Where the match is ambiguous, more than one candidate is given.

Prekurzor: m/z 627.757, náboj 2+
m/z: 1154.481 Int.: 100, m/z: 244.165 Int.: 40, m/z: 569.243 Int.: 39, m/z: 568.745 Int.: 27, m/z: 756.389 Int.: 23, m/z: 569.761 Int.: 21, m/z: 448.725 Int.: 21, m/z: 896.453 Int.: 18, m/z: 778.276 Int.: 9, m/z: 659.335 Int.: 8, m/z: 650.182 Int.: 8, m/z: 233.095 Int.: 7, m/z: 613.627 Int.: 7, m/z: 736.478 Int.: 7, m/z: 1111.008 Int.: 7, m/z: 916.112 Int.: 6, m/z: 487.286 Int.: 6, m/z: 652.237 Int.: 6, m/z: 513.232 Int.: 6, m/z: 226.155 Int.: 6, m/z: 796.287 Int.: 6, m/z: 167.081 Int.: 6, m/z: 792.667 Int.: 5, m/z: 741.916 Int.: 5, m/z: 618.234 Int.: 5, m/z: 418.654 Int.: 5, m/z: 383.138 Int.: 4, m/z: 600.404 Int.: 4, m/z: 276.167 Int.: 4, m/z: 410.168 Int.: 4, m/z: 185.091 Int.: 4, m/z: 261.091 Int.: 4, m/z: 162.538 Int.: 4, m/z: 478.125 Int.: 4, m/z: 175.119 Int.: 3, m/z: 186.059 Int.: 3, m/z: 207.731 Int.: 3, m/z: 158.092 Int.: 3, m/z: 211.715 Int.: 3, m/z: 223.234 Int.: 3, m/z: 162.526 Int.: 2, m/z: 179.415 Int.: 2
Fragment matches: 244.165: y2, 756.389: y8, 448.725: y10-H3PO4(2+), 896.453: y10-H3PO4, 659.335: y7, 233.095: a2, 487.286: y5, 513.232: int PGDSGV, 226.155: y2-H2O, 261.091: b2
Call: EMAS(+79.97)PGDSGVPK
Certainty: 90%
Runners-up: -
Calculated monoisotopic mass: 1253.4999 Da
Explained intensity: 30%
Cleavages seen: 5 of 11
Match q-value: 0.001
Precursor neutral mass: 1253.499 Da

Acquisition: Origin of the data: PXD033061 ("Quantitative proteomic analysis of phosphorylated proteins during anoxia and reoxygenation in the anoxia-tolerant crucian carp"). The sample was prepared from Carassius carassius. Sample conditions: material: brain; extract: phosphopeptides (TiO2 enrichment). Peptides were generated by digestion with trypsin. Mass spectrometer: Q Exactive.